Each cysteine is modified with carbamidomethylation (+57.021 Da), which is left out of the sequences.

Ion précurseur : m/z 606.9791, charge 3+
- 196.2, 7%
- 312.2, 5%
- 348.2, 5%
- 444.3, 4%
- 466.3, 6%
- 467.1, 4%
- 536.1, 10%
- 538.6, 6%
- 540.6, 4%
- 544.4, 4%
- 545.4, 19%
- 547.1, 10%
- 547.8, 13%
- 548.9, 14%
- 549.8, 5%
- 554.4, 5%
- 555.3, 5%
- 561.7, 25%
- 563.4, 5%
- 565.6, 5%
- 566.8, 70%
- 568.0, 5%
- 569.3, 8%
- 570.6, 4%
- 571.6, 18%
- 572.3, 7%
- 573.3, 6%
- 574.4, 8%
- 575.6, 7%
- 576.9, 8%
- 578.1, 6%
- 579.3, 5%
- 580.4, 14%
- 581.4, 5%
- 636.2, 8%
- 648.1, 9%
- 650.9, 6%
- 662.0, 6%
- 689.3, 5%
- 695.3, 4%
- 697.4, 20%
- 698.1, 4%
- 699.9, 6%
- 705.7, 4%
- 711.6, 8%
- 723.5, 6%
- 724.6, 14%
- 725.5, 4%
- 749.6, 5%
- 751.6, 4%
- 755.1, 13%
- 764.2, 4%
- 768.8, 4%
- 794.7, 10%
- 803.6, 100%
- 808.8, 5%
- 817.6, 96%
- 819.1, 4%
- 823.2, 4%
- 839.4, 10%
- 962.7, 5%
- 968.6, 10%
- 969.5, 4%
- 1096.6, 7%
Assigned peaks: 466.3 y3 | 536.1 y13+++ | 648.1 y10++ | 697.4 y11++ | 723.5 b7 | 724.6 y5 | 725.5 y5 isotope | 755.1 y12++ | 794.7 y13-H2O++ | 803.6 y13++ | 823.2 b14++ | 839.4 y6 | 962.7 b9-H2O | 968.6 y7 | 969.5 y7 isotope | 1096.6 y8
Rank 1: [Formyl]-GKPDVVVKEDEEYKR 65%; GK[Formyl]PDVVVKEDEEYKR 15%
Too few site-determining ions to place the modification firmly.

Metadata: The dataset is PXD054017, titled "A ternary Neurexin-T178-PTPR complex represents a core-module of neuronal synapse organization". The study covers Mus musculus and Rattus norvegicus. Conditions of this sample: material: brain membrane fraction; treatment: affinity purification with anti-NRX1-3; method: Orbitrap Elite, CID top10. The peptides result from digestion with trypsin. The fragment scans are low resolution (about ±0.5 m/z).